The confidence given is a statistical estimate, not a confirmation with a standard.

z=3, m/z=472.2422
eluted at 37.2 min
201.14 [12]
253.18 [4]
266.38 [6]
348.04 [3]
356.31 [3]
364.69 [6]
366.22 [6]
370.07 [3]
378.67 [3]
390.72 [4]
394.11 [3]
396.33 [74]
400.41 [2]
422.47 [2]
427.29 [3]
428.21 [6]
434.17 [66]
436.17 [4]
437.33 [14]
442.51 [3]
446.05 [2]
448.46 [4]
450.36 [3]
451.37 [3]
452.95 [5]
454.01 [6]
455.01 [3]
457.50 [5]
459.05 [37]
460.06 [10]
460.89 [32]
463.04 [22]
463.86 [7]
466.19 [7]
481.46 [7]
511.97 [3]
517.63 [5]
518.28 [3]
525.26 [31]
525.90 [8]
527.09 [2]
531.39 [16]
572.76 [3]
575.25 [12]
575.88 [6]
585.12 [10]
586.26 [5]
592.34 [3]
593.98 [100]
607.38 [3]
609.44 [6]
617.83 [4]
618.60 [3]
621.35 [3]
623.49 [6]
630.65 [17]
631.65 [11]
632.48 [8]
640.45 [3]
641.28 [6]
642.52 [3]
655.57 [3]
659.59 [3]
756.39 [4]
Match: DLHDQFQHQLK(+6)
Reliability: 0.99
Calculated mass: 1413.7096 Da; Intensity explained: 52%; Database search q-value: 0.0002; From protein: Vacuolar protein sorting-associated protein 11 homolog (Vps11, Q91W86); Taxon: Mus musculus; Neutral mass: 1413.705 Da
Fragment ions:
201.14 [12] "a2"
253.18 [4] "n/a"
266.38 [6] "n/a"
348.04 [3] "n/a"
356.31 [3] "n/a"
364.69 [6] "n/a"
366.22 [6] "b3"
370.07 [3] "n/a"
378.67 [3] "n/a"
390.72 [4] "n/a"
394.11 [3] "n/a"
396.33 [74] "y9+++"
400.41 [2] "n/a"
422.47 [2] "n/a"
427.29 [3] "n/a"
428.21 [6] "n/a"
434.17 [66] "y10+++ or b7-H2O++"
436.17 [4] "n/a"
437.33 [14] "n/a"
442.51 [3] "n/a"
446.05 [2] "n/a"
448.46 [4] "n/a"
450.36 [3] "n/a"
451.37 [3] "n/a"
452.95 [5] "n/a"
454.01 [6] "n/a"
455.01 [3] "n/a"
457.50 [5] "n/a"
459.05 [37] "n/a"
460.06 [10] "n/a"
460.89 [32] "n/a"
463.04 [22] "n/a"
463.86 [7] "n/a"
466.19 [7] "n/a"
481.46 [7] "b4"
511.97 [3] "n/a"
517.63 [5] "n/a"
518.28 [3] "n/a"
525.26 [31] "y8++"
525.90 [8] "n/a"
527.09 [2] "n/a"
531.39 [16] "y4"
572.76 [3] "n/a"
575.25 [12] "b9++"
575.88 [6] "n/a"
585.12 [10] "y9-H2O++"
586.26 [5] "n/a"
592.34 [3] "n/a"
593.98 [100] "y9++"
607.38 [3] "n/a"
609.44 [6] "b5"
617.83 [4] "n/a"
618.60 [3] "n/a"
621.35 [3] "n/a"
623.49 [6] "n/a"
630.65 [17] "n/a"
631.65 [11] "n/a"
632.48 [8] "n/a"
640.45 [3] "n/a"
641.28 [6] "n/a"
642.52 [3] "n/a"
655.57 [3] "n/a"
659.59 [3] "y5"
756.39 [4] "b6"

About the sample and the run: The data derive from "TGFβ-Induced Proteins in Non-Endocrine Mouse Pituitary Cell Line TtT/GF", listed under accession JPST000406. Source species: Mus musculus. Experimental condition: strain: TtT/GF; material: cultured cells; silac mix: vehicle (light) and TGFβ (heavy); fraction: fraction 13. Peptides were generated by digestion with trypsin. Instrument = LTQ Orbitrap. Expect fragment mass errors of up to 0.5 m/z.